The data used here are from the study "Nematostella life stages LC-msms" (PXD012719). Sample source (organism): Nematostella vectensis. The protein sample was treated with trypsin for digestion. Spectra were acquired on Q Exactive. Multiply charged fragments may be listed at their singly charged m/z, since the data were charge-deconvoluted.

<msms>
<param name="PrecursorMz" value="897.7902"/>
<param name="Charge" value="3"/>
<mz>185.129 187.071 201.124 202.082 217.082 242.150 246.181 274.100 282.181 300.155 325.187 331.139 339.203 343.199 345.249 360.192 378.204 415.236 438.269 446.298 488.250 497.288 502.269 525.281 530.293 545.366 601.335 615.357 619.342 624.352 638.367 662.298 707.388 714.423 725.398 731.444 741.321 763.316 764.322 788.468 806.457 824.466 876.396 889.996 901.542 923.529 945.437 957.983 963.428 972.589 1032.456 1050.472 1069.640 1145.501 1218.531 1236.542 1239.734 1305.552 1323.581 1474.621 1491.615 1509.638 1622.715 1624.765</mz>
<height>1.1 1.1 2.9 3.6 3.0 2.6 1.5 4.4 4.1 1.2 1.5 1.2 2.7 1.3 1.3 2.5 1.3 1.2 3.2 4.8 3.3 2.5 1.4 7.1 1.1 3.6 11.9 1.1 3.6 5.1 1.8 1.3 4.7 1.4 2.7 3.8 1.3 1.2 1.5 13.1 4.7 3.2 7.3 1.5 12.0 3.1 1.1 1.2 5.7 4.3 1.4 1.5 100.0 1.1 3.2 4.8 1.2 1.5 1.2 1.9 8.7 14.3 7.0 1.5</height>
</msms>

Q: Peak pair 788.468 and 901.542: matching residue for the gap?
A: The gap equals 113.074 and corresponds to leucine or isoleucine (L/I), which has a residue mass of 113.084.

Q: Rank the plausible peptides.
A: SNYFNHLSSWSEGIPALGWVTVVK
Probability: 99%

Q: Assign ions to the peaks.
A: [(246.181, "y2"), (345.249, "y3"), (446.298, "y4"), (545.366, "y5"), (731.444, "y6"), (788.468, "y7"), (901.542, "y8"), (972.589, "y9"), (1069.640, "y10"), (1239.734, "y12"), (202.082, "b2"), (763.316, "b6"), (876.396, "b7"), (963.428, "b8"), (1050.472, "b9"), (1236.542, "b10"), (1323.581, "b11"), (662.298, "b11^2+"), (1509.638, "b13"), (1622.715, "b14"), (714.423, "y6-NH3"), (1032.456, "b9-H2O"), (1218.531, "b10-H2O"), (1305.552, "b11-H2O"), (1491.615, "b13-H2O"), (185.129, "int. AL"), (187.071, "int. EG"), (201.124, "int. LS"), (217.082, "int. SE"), (242.150, "int. ALG"), (282.181, "int. IPA"), (300.155, "int. EGI"), (339.203, "int. GIPA"), (525.281, "int. PALGW"), (624.352, "int. PALGWV")]

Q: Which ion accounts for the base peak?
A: Identity of m/z 1069.640: y10 - the last 10 residues (PALGWVTVVK), charge 1+.

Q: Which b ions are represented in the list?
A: b2, b6, b7, b8, b9, b10, b11, b13 and b14.

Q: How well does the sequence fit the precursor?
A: The theoretical value, m/z 897.7904, yields a relative error of -0.2 ppm.